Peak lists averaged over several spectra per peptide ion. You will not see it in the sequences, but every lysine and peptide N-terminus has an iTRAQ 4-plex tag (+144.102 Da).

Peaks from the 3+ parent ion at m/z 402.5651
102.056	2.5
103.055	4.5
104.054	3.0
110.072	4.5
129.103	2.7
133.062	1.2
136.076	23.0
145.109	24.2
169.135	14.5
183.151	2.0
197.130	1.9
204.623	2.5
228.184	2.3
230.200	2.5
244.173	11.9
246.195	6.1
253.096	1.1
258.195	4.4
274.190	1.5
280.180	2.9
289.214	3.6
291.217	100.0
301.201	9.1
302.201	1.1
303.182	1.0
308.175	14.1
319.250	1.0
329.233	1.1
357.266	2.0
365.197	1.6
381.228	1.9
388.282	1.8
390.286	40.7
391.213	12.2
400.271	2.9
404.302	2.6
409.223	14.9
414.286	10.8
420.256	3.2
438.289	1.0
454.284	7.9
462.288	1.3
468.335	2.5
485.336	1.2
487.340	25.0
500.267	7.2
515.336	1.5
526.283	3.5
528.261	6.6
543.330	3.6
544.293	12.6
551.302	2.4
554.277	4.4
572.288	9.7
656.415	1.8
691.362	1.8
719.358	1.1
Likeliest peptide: YTYFPVK (prob. 99%)
Mods: only the fixed ones
Elemental formula: C55[13C]6H88N10[15N]2O13
Theoretical neutral mass: 1204.6736 Da
Intensity explained: 72%
Bonds covered: 6 of 6
Source protein: High molecular weight rhoptry protein 3 (RhopH3, Q8I395)
Residues the ladder does not order: none
Peak identities:
mz,ion
136.076,Imm-Y
145.109,whole tag
169.135,int PV-CO
197.130,int PV
244.173,y(3)++
274.190,y(1)-NH3
280.180,a(1)
291.217,y(1)
308.175,b(1)
381.228,a(2)
390.286,y(2)
391.213,b(2)-H2O
409.223,b(2)
487.340,y(3)
544.293,a(3)
554.277,b(3)-H2O
572.288,b(3)
691.362,a(4)
719.358,b(4)

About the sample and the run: The sample was taken from Plasmodium falciparum. Fragmentation: HCD.